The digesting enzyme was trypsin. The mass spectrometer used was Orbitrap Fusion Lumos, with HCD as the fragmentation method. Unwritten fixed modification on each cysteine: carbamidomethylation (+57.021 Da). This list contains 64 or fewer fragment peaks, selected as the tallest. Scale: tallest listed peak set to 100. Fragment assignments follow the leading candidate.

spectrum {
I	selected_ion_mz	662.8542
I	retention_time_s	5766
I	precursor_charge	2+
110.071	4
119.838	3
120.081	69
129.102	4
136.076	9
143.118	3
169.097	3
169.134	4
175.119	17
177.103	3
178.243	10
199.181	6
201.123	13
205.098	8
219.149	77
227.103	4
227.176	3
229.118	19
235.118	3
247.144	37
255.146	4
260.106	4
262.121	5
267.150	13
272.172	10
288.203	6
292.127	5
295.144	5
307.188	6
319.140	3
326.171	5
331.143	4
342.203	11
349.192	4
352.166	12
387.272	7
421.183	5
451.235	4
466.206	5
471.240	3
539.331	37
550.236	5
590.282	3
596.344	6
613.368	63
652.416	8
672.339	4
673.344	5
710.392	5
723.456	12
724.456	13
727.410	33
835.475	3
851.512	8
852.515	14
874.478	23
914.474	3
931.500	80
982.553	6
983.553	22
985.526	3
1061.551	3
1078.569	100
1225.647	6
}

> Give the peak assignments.
175.119 y1 +R, 288.203 y2 +I, 387.272 y3 +V, 613.368 y5 +PE, 307.188 y5^2+, 727.410 y6 +N, 874.478 y7 +F, 931.500 y8 +G, 1078.569 y9 +F, 1225.647 y10 +F, 247.144 b2 +VF, 451.235 b4 +FG, 596.344 y5-NH3, 914.474 y8-NH3, 1061.551 y9-NH3, 219.149 a2, 177.103 int(FG-CO), 205.098 int(FG), 227.103 int(PE), 262.121 int(FN), 267.150 int(FF-CO), 295.144 int(FF), 319.140 int(GFN), 326.171 int(PEV), 352.166 int(FFG), 466.206 int(FGFN), 120.081 imm(F)

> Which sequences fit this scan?
VFFGFNPEVIR
ID confidence: 99%
Probable co-eluting peptide: DLIMQAIPGIPR (2+), giving 229.118 b2, 272.172 y2, 342.203 b3, 539.331 y5, 652.416 y6, 672.339 b6, 723.456 y7, 851.512 y8, 982.553 y9